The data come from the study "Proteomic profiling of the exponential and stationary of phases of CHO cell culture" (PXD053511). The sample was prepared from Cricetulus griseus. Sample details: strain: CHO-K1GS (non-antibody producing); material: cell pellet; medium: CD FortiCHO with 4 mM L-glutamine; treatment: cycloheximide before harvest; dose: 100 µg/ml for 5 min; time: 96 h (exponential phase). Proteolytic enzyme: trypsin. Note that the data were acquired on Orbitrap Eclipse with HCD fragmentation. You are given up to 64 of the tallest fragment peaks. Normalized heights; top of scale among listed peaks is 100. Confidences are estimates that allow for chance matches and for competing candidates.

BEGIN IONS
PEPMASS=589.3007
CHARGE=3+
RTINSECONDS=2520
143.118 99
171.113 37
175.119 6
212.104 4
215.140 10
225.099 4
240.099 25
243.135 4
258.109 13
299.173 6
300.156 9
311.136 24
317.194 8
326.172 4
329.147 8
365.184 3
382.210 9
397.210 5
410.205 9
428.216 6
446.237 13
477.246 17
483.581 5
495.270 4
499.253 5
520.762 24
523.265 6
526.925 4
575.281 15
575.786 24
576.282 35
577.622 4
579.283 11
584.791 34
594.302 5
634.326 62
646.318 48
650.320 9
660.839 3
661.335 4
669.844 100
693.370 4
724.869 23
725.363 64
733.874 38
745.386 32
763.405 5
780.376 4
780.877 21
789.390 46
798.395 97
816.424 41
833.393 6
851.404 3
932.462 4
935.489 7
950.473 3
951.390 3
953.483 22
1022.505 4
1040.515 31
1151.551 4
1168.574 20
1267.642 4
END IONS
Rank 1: GIEQAVQSHAVAEEAAR 0.99
Formula: C73H120N24O27
Theoretical neutral mass: 1764.8755 Da
Intensity explained: 84%
Backbone bonds with an ion: 14 of 16
Neutral mass: 1764.880 Da
Order not fixed by the main ion series: G1-I2
Assigned peaks: 175.119 y1, 317.194 y3, 446.237 y4, 575.281 y5, 646.318 y6, 745.386 y7, 816.424 y8, 953.483 y9, 477.246 y9++, 1040.515 y10, 520.762 y10++, 1168.574 y11, 584.791 y11++, 1267.642 y12, 634.326 y12++, 669.844 y13++, 733.874 y14++, 798.395 y15++, 171.113 b2, 300.156 b3, 428.216 b4, 499.253 b5, 950.473 b9, 660.839 b13++, 1022.505 y10-H2O, 1151.551 y11-NH3, 575.786 y11-H2O++, 576.282 y11-NH3++, 661.335 y13-NH3++, 724.869 y14-H2O++, 789.390 y15-H2O++, 410.205 b4-H2O, 932.462 b9-H2O, 143.118 a2, 215.140 internal-IE-CO, 225.099 internal-SH, 240.099 internal-EQ-H2O, 243.135 internal-IE, 258.109 internal-EQ, 299.173 internal-QAV, 311.136 internal-EQA-H2O, 329.147 internal-EQA